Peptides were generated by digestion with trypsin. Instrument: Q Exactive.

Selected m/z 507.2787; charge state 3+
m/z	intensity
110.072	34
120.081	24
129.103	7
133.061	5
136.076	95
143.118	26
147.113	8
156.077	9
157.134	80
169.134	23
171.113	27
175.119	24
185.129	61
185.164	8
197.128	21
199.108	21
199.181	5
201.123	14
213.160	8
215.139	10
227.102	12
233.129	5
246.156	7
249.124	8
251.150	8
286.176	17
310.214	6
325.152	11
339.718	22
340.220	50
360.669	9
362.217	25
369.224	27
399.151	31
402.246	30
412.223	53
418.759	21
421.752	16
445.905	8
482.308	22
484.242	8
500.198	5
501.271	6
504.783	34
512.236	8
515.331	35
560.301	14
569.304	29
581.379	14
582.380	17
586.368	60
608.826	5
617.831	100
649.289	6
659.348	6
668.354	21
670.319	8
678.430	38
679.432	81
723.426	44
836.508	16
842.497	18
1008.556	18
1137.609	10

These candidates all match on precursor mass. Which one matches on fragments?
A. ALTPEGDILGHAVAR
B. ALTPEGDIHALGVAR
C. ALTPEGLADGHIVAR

Selected: B, ALTPEGDIHALGVAR.

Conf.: 0.99
Fragment assignments: y12 2+ at 617.83; a2 at 157.13; b2 at 185.13; y6 at 586.37; y12 3+ at 412.22; y7 at 723.43; y5 at 515.33; imm. H at 110.07; y10 2+ at 504.78; internal PEGD at 399.15; y4 at 402.25; y7 2+ at 362.22; y1 at 175.12; internal TP at 199.11; y13 2+ at 668.35; internal LT-H2O at 197.13; y8 2+ at 418.76; y10 at 1008.56; b3 at 286.18; y8 at 836.51; y11-H2O 2+ at 560.30; internal PE at 227.10; internal LT at 215.14; y11 at 1137.61; internal PEGDI at 512.24; y13 3+ at 445.91; internal IH at 251.15; y2 at 246.16; y13-H2O 2+ at 659.35; parent-H2O 3+ at 501.27; y12-H2O 2+ at 608.83
Likely also present: AVYPVLPPR (2+, m/z 506.30): b2 at 171.11; y3 at 369.22; y4 at 482.31; y5 at 581.38; y6 at 678.43